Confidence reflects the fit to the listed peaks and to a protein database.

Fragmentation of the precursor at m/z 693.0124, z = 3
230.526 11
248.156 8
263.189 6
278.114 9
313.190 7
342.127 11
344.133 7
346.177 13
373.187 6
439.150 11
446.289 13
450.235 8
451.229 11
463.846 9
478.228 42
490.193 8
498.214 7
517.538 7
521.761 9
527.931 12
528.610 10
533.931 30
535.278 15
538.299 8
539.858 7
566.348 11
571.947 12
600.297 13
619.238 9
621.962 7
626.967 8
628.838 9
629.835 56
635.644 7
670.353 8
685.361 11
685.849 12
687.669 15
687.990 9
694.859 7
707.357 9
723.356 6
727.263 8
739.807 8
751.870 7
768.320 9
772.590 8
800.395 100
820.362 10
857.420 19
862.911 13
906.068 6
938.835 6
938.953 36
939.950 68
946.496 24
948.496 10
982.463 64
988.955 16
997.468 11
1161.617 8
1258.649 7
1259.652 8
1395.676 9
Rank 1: ISYNPDEPSKPSNIESATK (prob. 90%)
PTMs: none | Monoisotopic mass: 2076.0011 Da | Share of listed intensity explained: 51% | Neutral mass: 2076.015 Da | Order not shown by the fragments: D6-E7, S9-K10, P11-I14, E15-A17, T18-K19
Explained peaks: y_2 248.16 | int YN 278.11 | int PDE 342.13 | b_3-H2O 346.18 | y_7-NH3++ 373.19 | a_4 450.24 | b_4 478.23 | int YNPD 490.19 | y_5 535.28 | y_16+++ 571.95 | y_12++ 629.84 | y_13-H2O++ 685.36 | y_13-NH3++ 685.85 | y_14++ 751.87 | y_15++ 800.40 | y_16++ 857.42 | y_17++ 938.95 | y_9 946.50 | y_18++ 982.46 | y_11 1161.62 | y_12 1258.65 | y_12 13C 1259.65

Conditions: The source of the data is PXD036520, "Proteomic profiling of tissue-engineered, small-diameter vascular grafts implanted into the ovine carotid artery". Sample origin: Ovis aries. Proteins were proteolysed with trypsin. Spectrometer: timsTOF Pro.